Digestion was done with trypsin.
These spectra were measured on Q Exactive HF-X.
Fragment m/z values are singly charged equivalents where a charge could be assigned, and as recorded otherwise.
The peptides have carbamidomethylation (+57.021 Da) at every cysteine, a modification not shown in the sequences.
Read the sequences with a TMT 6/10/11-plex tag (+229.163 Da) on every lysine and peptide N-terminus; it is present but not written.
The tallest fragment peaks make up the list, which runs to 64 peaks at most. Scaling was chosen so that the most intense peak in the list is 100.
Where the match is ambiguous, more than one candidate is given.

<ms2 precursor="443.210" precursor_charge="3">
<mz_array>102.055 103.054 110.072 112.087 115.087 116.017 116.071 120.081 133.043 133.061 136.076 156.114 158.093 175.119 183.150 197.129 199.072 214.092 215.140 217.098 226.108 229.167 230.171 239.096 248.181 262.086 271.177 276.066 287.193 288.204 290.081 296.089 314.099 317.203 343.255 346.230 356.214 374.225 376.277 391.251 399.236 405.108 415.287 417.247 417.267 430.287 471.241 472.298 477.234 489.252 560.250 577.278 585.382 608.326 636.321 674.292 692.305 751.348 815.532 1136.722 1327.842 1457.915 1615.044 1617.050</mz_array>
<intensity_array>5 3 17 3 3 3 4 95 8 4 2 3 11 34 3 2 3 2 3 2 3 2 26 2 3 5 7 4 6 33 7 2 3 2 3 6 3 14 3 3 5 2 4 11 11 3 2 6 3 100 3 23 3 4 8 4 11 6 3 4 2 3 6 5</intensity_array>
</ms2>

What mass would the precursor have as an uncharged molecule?
Neutral mass = 3 × (m/z − 1.00728) = 1326.608 Da.

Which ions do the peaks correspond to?
y1	175.119
y2	288.204
y3	417.247
y4	577.278
y5	692.305
b1	287.193
b2	374.225
b3	489.252
b4	636.321
b5	751.348
y1-NH3	158.093
y2-NH3	271.177
y3-H2O	399.236
y4-NH3	560.250
y5-H2O	674.292
b2-H2O	356.214
b3-H2O	471.241
a2	346.230
a4	608.326
internal CE-CO	262.086
internal DC	276.066
internal CE	290.081
internal DCE	405.108
imm(E)	102.055
imm(R-NH3)	112.087
imm(F)	120.081
imm(C(cam))	133.043
intact tag	230.171

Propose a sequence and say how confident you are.
GSDFDCELR, 99%

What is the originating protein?
Heterogeneous nuclear ribonucleoprotein K (HNRNPK, P61978), residues 140 to 148.

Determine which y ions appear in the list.
y1, y2, y3, y4 and y5.

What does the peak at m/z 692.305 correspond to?
What appears at m/z 692.305 is y5, namely the last 5 residues (DCELR), charge 1+.